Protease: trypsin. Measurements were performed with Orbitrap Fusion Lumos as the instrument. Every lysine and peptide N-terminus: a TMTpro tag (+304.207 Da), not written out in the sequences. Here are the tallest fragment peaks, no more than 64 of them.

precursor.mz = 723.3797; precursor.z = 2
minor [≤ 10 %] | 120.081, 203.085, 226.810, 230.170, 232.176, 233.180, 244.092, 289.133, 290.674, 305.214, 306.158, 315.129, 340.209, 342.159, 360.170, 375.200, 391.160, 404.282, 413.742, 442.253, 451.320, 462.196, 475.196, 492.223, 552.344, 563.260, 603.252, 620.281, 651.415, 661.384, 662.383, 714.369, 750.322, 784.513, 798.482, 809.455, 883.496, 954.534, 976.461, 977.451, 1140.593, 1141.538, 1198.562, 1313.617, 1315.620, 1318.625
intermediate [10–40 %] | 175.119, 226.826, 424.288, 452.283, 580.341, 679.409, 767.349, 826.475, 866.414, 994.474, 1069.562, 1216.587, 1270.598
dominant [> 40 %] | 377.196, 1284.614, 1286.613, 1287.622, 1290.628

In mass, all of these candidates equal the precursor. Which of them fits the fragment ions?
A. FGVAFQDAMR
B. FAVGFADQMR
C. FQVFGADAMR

Answer: C
Matches (b and y ions) = 13 for A, 9 for B and 17 for C.

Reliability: very strong, 99%
Peak identities: Imm-F = 120.081; y1 = 175.119; int. AM = 203.085; int. GAD = 244.092; y2-NH3 = 289.133; cleaved tag = 305.214; y2 = 306.158; int. GADA = 315.129; y3-NH3 = 360.170; int. QVF = 375.200; y3 = 377.196; int. FGAD = 391.160; a1 = 424.288; b1 = 452.283; y4-NH3 = 475.196; y4 = 492.223; a2 = 552.344; y5 = 563.260; b2 = 580.341; y6-NH3 = 603.252; y6 = 620.281; a3 = 651.415; b3-NH3 = 662.383; b3 = 679.409; p-H2O^2 = 714.369; y7-NH3 = 750.322; y7 = 767.349; a4 = 798.482; b4-NH3 = 809.455; b4 = 826.475; y8 = 866.414; b5 = 883.496; b6 = 954.534; y9-H2O = 976.461; y9-NH3 = 977.451; y9 = 994.474; b7 = 1069.562; b8 = 1140.593